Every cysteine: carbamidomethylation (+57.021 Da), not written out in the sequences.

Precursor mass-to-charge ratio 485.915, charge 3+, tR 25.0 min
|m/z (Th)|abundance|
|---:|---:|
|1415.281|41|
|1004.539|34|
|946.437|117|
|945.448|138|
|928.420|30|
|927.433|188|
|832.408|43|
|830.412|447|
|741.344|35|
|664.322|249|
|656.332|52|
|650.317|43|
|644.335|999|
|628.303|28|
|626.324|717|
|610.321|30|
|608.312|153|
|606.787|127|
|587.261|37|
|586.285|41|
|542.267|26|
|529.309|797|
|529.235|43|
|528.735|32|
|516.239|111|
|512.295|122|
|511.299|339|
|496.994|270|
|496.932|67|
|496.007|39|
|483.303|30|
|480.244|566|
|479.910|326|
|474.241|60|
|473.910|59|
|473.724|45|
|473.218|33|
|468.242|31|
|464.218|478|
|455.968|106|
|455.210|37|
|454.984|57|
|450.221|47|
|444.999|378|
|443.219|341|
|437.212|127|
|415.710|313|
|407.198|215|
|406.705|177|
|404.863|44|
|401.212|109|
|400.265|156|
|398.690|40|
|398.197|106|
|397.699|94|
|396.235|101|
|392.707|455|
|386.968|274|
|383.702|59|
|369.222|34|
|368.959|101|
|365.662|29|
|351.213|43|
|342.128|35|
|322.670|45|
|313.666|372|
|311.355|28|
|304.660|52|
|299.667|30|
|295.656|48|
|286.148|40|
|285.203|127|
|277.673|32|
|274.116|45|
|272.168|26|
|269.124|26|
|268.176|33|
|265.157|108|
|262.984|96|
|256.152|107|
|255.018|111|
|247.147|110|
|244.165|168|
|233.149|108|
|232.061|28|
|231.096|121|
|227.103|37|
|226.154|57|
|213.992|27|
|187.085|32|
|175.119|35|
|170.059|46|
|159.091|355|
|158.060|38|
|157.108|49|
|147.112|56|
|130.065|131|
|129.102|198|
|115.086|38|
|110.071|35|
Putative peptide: KPREDWDEPKR
Assignment confidence: secure, 99%
Modifications: none
Matched intensity: 63%
Order not shown by the fragments: R3-E4, P9-K10
Ion assignments: {"157.108": "y1-H2O", "159.091": "imm W", "175.119": "y1", "226.154": "b2", "227.103": "int EP", "247.147": "b4-H2O^2", "256.152": "b4^2", "265.157": "y4^2", "285.203": "y2-H2O", "286.148": "int RE", "304.660": "b5-H2O^2", "313.666": "b5^2", "322.670": "y5^2", "342.128": "int DEP", "397.699": "b6-H2O^2", "400.265": "y3", "406.705": "b6^2", "407.198": "y6-NH3^2", "415.710": "y6^2", "443.219": "y10^3", "455.210": "b7-H2O^2", "464.218": "b7^2", "479.910": "precursor-H2O^3", "480.244": "precursor-NH3^3", "483.303": "a4", "511.299": "b4", "528.735": "b8^2", "529.235": "y8-NH3^2", "529.309": "y4", "606.787": "y9-H2O^2", "608.312": "b5-H2O", "626.324": "b5", "644.335": "y5", "664.322": "y10^2", "830.412": "y6", "927.433": "b7", "928.420": "y7-NH3", "945.448": "y7"}

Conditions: The sample was prepared from Homo sapiens. The data were collected using HCD fragmentation.